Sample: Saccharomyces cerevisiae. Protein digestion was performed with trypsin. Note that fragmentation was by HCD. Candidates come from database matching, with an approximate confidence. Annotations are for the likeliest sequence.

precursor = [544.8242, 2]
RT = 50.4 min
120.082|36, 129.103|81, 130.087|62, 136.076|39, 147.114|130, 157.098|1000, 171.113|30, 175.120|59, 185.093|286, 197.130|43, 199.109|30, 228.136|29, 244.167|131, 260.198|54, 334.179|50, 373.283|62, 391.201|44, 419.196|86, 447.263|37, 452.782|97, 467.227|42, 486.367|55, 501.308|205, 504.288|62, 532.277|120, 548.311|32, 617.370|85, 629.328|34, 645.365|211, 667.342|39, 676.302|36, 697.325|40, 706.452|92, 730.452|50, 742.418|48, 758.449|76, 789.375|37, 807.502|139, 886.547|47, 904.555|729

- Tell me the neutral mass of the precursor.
  With 1.00728 as the proton mass, (m/z − 1.00728) × 2 = 1087.634 Da.

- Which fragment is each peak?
  y1	147.11
y2	260.20
y3	373.28
y4	486.37
y6	706.45
y7	807.50
y8	904.56
y8^2+	452.78
y9^2+	501.31
b2	185.09
y1-H2O	129.10
y1-NH3	130.09
y8-H2O	886.55
a2	157.10
internal PT-CO	171.11
internal PT	199.11
internal GYL	334.18
internal PTGY	419.20
internal GYLL	447.26
internal PTGYL	532.28
internal PTGYLL	645.37
imm Y	136.08

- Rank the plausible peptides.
  SPPTGYLLLK
ID confidence: 0.99

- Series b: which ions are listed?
  b2.

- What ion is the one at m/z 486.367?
  The peak at m/z 486.367 is assigned to y4, which represents the last 4 residues (LLLK), charge 1+.